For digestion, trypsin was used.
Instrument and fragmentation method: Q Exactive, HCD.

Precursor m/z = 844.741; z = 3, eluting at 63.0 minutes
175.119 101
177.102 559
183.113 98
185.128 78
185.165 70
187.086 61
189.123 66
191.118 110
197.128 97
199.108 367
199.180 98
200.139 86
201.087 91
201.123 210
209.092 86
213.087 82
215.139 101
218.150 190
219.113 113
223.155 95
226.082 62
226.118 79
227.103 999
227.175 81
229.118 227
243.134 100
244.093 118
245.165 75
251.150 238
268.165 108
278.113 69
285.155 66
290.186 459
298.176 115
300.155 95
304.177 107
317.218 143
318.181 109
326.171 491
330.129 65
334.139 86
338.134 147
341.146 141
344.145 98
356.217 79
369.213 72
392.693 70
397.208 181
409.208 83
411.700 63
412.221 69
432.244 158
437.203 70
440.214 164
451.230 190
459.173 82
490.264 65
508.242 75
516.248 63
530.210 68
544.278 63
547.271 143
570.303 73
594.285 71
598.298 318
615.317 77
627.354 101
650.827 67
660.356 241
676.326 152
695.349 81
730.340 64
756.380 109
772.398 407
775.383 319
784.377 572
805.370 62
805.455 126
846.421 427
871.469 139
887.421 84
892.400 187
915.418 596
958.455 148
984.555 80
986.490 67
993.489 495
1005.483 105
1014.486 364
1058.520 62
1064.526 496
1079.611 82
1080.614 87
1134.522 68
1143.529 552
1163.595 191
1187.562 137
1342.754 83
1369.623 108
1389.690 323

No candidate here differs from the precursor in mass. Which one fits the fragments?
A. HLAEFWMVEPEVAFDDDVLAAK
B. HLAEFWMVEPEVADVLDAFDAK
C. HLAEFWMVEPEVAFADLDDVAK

Option C: HLAEFWMVEPEVAFADLDDVAK.

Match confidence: firm, 99%
Marked peaks: int LA = 185.128; int AF-CO = 191.118; int EP-CO = 199.108; y_2-H2O = 200.139; int AE = 201.087; y_2-NH3 = 201.123; int EP-H2O = 209.092; y_2 = 218.150; int AF = 219.113; a_2 = 223.155; b_4++ = 226.118; int EP = 227.103; int VE = 229.118; b_2 = 251.150; int EVA = 300.155; b_3-H2O = 304.177; y_3 = 317.218; int VAF = 318.181; int VEP = 326.171; int DDV = 330.129; int FAD = 334.139; int DLD = 344.145; b_6++ = 392.693; int PEVA = 397.208; y_4 = 432.244; b_4 = 451.230; int DLDD = 459.173; int PEVAF = 544.278; y_5 = 547.271; a_5 = 570.303; b_5 = 598.298; int PEVAFA = 615.317; y_6 = 660.356; y_13++ = 695.349; a_6 = 756.380; y_7 = 775.383; b_6 = 784.377; y_8 = 846.421; a_7 = 887.421; b_7 = 915.418; a_8 = 986.490; y_9 = 993.489; b_8 = 1014.486; y_10 = 1064.526; b_9 = 1143.529; y_11 = 1163.595; b_11 = 1369.623; y_13 = 1389.690